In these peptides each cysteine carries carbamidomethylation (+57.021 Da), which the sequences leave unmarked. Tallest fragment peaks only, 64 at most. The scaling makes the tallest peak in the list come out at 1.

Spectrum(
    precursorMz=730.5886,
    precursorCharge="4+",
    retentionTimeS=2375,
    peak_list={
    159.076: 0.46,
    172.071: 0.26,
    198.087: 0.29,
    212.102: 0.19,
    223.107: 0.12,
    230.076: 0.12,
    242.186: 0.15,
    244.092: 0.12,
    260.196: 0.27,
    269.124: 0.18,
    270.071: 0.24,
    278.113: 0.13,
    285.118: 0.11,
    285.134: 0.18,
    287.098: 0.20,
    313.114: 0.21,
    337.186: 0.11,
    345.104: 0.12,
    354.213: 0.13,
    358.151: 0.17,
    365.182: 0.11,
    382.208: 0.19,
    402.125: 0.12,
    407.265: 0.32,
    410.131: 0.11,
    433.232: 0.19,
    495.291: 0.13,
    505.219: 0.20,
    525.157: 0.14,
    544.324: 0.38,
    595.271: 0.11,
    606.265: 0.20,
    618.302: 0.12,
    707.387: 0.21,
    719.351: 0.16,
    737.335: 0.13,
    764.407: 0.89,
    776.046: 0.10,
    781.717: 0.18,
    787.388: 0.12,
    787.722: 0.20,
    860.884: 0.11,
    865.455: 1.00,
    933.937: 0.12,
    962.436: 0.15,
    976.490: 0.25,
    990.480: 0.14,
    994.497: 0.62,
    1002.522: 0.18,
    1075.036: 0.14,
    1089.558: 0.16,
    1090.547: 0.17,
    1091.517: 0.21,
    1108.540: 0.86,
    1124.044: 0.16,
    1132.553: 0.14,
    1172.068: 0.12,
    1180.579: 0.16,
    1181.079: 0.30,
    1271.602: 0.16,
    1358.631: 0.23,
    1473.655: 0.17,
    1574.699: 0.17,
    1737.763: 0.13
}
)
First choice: GTGNDDPNGLLKYTDSYNETGYHFIK (99%)
Molecular formula: C129H187N33O45; Monoisotopic mass: 2918.3359 Da; Bond coverage: 16 of 25; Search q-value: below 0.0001; Protein's organism: Flavobacterium johnsoniae; Residues the ladder does not order: G1-T2, G3-D6, P7-N8, G9-K12, I25-K26
Identified fragments:
865.455  y7
764.407  y6
1108.540  y9
994.497  y8
159.076  b2
544.324  y4
407.265  y3
1181.079  y20 2+ isotope
198.087  b3-H2O
260.196  y2
172.071  internal GN
976.490  y8-H2O
1358.631  y11
707.387  y5
1091.517  y9-NH3
313.114  b4-NH3
505.219  internal GYHF
787.722  y20 3+ isotope
287.098  internal GND
433.232  y7 2+
212.102  internal PN
382.208  internal PNGL
285.134  internal HF
269.124  internal PNG
1574.699  y13
358.151  internal GYH
1473.655  y12
1180.579  y20 2+
1271.602  y10
242.186  y2-H2O
1075.036  y18 2+
495.291  internal PNGLL
1737.763  y14
278.113  internal YN
737.335  y12 2+
230.076  internal ND
1172.068  y20-NH3 2+
244.092  internal NE
402.125  internal GNDD
345.104  internal NDD
787.388  y20 3+
860.884  y14-NH3 2+

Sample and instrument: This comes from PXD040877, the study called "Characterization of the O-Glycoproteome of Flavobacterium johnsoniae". Material from Flavobacterium johnsoniae UW101 was analysed. Peptides were produced with trypsin as the protease. Mass spectrometer used: Orbitrap Fusion Lumos.